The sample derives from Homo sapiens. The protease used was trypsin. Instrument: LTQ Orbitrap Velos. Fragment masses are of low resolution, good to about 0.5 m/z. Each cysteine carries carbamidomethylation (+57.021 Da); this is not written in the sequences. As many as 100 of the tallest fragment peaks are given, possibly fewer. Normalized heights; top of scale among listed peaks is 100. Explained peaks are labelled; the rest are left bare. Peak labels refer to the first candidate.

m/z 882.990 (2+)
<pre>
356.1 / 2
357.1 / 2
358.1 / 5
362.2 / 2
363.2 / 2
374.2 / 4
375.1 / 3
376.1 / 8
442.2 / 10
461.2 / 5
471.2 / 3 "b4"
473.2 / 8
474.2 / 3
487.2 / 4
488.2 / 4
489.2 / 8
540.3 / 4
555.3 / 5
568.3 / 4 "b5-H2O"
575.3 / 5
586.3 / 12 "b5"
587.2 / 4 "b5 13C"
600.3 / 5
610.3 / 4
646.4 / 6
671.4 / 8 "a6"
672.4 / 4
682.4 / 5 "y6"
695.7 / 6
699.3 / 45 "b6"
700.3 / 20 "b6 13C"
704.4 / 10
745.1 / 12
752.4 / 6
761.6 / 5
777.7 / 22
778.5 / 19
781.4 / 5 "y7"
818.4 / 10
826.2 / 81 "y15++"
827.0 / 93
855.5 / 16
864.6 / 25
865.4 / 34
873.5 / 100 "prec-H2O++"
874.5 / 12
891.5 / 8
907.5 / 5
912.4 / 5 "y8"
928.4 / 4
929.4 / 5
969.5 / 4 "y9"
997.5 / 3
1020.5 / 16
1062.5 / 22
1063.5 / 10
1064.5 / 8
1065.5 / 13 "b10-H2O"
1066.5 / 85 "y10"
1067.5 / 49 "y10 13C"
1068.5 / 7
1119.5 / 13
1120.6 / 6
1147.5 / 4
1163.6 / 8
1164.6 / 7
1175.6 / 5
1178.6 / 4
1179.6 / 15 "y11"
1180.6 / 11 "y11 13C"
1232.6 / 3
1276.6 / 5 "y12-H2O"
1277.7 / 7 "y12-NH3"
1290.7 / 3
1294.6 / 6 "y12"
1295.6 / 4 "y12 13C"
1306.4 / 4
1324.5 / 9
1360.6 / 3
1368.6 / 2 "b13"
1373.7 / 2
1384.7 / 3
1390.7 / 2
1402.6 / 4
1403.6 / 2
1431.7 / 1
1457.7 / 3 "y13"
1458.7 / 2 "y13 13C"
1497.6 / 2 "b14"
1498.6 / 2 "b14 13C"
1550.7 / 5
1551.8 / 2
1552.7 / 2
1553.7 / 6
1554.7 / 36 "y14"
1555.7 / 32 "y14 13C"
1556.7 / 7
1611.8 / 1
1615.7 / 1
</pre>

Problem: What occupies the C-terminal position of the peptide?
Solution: K, lysine.

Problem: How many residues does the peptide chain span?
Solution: It contains 16 residues.

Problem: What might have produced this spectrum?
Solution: LPPYDIPGMVSVVELK[Label:13C(6)15N(2)]
Reliability: firm, 99%

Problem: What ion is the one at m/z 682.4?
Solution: The peak at m/z 682.4 is y6: the last 6 residues (SVVELK), charge 1+.

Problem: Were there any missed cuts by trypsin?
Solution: None were missed.

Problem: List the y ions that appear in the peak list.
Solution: y6, y7, y8, y9, y10, y11, y12, y13, y14 and y15.

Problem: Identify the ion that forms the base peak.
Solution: The peak at m/z 873.5 belongs to prec-H2O++, i.e. the whole peptide after loss of water.